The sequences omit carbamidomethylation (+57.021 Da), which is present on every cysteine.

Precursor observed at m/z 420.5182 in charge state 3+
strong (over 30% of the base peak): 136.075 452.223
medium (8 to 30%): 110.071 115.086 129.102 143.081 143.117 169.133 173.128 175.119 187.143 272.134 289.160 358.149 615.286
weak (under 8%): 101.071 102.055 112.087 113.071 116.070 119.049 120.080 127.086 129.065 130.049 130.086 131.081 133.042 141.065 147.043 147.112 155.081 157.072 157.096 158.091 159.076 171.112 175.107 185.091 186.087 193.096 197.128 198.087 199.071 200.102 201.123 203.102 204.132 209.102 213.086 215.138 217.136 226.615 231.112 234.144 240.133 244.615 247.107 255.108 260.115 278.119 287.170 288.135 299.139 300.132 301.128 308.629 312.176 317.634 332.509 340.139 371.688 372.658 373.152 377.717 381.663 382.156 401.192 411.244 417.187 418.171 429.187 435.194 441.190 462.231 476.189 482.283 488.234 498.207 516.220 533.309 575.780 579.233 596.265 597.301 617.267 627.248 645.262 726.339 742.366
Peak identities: {"175.12": "y1 +R", "289.16": "y2 +N", "452.22": "y3 +Y", "226.62": "y3^2", "615.29": "y4 +Y", "358.15": "b3 +GYH", "429.19": "b4 +A", "516.22": "b5 +S", "645.26": "b6 +E", "158.09": "y1-NH3", "272.13": "y2-NH3", "435.19": "y3-NH3", "340.14": "b3-H2O", "498.21": "b5-H2O", "627.25": "b6-H2O", "193.10": "a2", "401.19": "a4", "617.27": "a6", "131.08": "AS-CO internal", "141.07": "AS-H2O internal", "159.08": "AS internal", "209.10": "HA internal", "301.13": "YH internal", "102.06": "immonium E", "110.07": "immonium H", "112.09": "immonium R-NH3", "136.08": "immonium Y"}
First choice: GYHASEYYNR
Probability: 0.99
Mods: none
Precursor error: -3.1 ppm
Explained intensity: 53%
Cleavages seen: 7 of 9
Source protein: Alpha-1,4 glucan phosphorylase (pygma, A0A1S3L2W8)
Observed mass: 1258.533 Da

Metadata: The sample was sourced from Salmo salar. The protease here was trypsin. The instrument in this experiment was Q Exactive; ions were fragmented by HCD.